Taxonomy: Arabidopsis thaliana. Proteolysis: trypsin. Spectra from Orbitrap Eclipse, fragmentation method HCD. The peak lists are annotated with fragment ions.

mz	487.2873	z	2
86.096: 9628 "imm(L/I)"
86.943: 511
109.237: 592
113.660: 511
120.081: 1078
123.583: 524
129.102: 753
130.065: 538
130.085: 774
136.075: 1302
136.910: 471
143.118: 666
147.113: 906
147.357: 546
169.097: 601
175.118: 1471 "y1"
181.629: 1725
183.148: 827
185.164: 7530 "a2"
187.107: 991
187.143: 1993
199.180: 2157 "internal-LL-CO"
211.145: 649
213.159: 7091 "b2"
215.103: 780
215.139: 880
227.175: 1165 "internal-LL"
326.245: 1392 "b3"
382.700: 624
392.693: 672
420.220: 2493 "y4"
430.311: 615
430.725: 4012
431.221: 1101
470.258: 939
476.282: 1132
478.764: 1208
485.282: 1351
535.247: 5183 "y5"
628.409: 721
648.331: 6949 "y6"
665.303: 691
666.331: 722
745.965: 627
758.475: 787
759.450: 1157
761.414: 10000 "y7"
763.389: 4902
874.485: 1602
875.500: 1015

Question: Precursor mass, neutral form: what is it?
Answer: 972.560 Da = 2 × (m/z − 1.00728).

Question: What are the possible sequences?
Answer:
* VLLLDSTGR 0.99

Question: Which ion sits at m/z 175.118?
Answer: m/z 175.118 = y1; the last residue (R), charge 1+.